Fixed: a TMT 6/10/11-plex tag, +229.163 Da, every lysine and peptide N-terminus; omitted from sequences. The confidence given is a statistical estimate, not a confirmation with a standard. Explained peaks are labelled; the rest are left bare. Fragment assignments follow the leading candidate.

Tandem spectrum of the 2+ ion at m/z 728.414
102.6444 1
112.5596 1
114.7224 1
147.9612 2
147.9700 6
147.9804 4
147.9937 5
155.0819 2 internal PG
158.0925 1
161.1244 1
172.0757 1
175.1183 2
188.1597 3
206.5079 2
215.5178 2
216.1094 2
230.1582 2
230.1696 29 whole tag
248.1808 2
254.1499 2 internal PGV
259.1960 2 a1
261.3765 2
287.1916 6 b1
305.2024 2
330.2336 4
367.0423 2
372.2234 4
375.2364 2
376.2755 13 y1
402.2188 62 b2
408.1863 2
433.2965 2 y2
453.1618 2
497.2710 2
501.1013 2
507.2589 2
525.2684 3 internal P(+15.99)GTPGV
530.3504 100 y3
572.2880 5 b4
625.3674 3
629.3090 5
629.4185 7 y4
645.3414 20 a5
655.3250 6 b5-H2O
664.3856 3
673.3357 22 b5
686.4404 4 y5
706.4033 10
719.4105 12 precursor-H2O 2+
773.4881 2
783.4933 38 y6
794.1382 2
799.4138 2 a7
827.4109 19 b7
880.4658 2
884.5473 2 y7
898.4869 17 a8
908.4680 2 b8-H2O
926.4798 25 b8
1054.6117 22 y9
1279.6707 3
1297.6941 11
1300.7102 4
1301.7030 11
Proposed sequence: GDP(+15.99)GTPGVPGK, 75%

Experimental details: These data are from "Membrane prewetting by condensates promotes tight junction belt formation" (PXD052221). Organism: Canis lupus familiaris. The sample: strain: MDCK-II. The enzyme used for digestion was trypsin. Instrument for these spectra: Orbitrap Fusion Lumos.